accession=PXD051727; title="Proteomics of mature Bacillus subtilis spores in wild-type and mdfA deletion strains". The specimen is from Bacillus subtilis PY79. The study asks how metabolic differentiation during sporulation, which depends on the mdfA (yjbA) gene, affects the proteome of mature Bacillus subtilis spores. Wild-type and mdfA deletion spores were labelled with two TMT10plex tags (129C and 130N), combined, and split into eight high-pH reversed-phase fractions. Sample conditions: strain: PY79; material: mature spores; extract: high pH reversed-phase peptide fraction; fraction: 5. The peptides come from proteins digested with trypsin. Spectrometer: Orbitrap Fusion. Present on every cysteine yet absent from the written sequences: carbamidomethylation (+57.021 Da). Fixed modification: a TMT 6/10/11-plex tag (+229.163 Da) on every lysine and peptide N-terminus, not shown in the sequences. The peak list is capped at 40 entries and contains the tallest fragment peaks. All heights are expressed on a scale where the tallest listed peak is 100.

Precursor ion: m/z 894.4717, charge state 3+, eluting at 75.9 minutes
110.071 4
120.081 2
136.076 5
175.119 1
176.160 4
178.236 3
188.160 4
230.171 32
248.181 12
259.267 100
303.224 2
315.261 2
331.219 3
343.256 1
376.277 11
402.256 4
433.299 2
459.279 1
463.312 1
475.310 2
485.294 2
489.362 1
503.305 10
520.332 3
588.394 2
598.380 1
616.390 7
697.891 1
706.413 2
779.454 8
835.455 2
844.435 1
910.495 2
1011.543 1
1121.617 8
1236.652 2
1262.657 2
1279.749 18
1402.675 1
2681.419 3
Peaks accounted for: y1 +K 376.277, y2 +S 463.312, y3 +G 520.332, y4 +W 706.413, y5 +E 835.455, y7 +SK 1279.749, y8²⁺ +N[Deamidated] 697.891, b1 +T 331.219, b2 +A 402.256, b3 +T 503.305, b4 +I 616.390, b5 +Y 779.454, b6 +M 910.495, b7 +T 1011.543, b10 +FEN[Deamidated] 1402.675, b3-H2O 485.294, b4-H2O 598.380, a1 303.224, a3 475.310, a4 588.394, precursor 2681.419, F immonium 120.081, Y immonium 136.076, whole tag 230.171
Peptide call: TATIYMTFEN[Deamidated]SKEWGSK
Probability correct: 99%
PTMs: deamidation on N10 | Elemental formula: C113[13C]12H192N23[15N]3O36S | Intensity explained: 46% | Bonds covered: 14 of 16 | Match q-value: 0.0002 | Source protein: Spore coat protein GerQ (gerQ, P39620) | Species: Bacillus subtilis | Precursor neutral mass: 2680.393 Da | Residues the ladder does not order: F8-E9, S11-K12